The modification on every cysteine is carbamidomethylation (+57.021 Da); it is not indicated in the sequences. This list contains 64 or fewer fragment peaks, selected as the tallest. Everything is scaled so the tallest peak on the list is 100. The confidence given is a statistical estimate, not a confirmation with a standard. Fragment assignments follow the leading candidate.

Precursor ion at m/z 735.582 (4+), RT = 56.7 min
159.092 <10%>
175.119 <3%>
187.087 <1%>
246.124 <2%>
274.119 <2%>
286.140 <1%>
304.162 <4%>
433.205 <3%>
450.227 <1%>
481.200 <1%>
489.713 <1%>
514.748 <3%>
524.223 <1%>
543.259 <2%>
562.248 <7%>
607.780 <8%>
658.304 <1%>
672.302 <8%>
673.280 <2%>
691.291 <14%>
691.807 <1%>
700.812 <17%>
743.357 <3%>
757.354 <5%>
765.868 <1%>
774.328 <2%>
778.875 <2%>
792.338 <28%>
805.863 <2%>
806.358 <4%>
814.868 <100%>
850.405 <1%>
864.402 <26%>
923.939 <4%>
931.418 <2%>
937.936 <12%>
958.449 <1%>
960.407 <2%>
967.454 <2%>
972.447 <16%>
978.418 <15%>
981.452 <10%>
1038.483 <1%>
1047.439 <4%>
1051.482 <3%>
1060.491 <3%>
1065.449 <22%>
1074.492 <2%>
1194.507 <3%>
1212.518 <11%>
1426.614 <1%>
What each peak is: 175.12 [y1]; 304.16 [y2]; 433.21 [y3]; 562.25 [y4]; 691.29 [y5]; 792.34 [y6]; 978.42 [y7]; 489.71 [y7^2+]; 1065.45 [y8]; 1212.52 [y9]; 1426.61 [y11]; 450.23 [b8^2+]; 514.75 [b9^2+]; 543.26 [b10^2+]; 607.78 [b11^2+]; 672.30 [b12^2+]; 700.81 [b13^2+]; 757.35 [b14^2+]; 814.87 [b15^2+]; 864.40 [b16^2+]; 937.94 [b17^2+]; 981.45 [b18^2+]; 1074.49 [b19^2+]; 673.28 [y5-H2O]; 774.33 [y6-H2O]; 960.41 [y7-H2O]; 481.20 [y7-NH3^2+]; 1047.44 [y8-H2O]; 524.22 [y8-H2O^2+]; 1194.51 [y9-H2O]; 691.81 [b13-H2O^2+]; 805.86 [b15-H2O^2+]; 806.36 [b15-NH3^2+]; 972.45 [b18-H2O^2+]; 246.12 [SW-CO internal]; 274.12 [SW internal]; 286.14 [GLD internal]; 159.09 [Imm-W]
Potential peptides:
#1 RREGNTANEGEEGLDVFSWTEEEER: 99%
Modifications: none
Bonds covered: 17 of 24
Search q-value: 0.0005
Protein match: DNA replication licensing factor MCM2 (MCM2, P29469)
Neutral mass: 2938.299 Da

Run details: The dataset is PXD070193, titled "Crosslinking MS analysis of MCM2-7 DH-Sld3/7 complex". Derived from Saccharomyces cerevisiae. Experimental condition: run type: fraction series; material: purified MCM2-7 double hexamer-Sld3/Sld7 protein complex; treatment: BS3 crosslinking; dose: 5 mM BS3; extract: tryptic peptides, size exclusion enriched crosslinked peptides; fraction: SEC fraction 9. The protein sample was treated with trypsin for digestion. MS instrument: Orbitrap Fusion Lumos.